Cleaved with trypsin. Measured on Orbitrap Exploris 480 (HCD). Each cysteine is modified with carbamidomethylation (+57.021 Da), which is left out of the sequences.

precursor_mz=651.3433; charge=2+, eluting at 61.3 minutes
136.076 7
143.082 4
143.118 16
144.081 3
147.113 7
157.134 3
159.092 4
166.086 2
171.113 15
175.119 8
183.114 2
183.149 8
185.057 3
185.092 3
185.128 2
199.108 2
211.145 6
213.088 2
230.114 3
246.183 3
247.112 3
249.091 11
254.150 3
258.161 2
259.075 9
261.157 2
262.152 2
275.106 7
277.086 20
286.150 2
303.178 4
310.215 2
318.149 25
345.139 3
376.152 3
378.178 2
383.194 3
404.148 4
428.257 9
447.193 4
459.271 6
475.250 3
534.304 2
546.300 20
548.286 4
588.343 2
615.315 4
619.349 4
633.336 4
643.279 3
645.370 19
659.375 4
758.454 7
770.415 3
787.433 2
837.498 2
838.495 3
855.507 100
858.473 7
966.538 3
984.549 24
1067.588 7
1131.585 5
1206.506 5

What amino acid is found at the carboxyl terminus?
That is arginine (R).

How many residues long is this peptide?
13 amino acid residues.

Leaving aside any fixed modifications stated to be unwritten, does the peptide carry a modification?
The answer is yes: oxidation on M3.

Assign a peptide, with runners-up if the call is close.
- AVM[Oxidation]EPIVSGVGAR: 90%

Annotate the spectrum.
143.12 [a2] | 171.11 [b2] | 175.12 [y1] | 183.15 [internal-PI-CO] | 211.15 [internal-PI] | 247.11 [internal-VM[Oxidation]] | 249.09 [internal-M[Oxidation]E-CO] | 254.15 [b3-CH4SO] | 259.08 [internal-M[Oxidation]E-H2O] | 277.09 [internal-M[Oxidation]E] | 286.15 [y3-NH3] | 303.18 [y3] | 310.22 [internal-PIV] | 318.15 [b3] | 376.15 [internal-VM[Oxidation]E] | 383.19 [b4-CH4SO] | 428.26 [y9^2+] | 447.19 [b4] | 459.27 [y5] | 546.30 [y6] | 619.35 [precursor-CH4SO^2+] | 645.37 [y7] | 758.45 [y8] | 837.50 [y9-H2O] | 855.51 [y9] | 966.54 [y10-H2O] | 984.55 [y10] | 1067.59 [y11-CH4SO] | 1131.59 [y11]

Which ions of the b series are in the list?
b2, b3 and b4.

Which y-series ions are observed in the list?
y1, y3, y5, y6, y7, y8, y9, y10 and y11.

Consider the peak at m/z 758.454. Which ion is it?
You are looking at y8 at m/z 758.454, which corresponds to the last 8 residues (IVSGVGAR), charge 1+.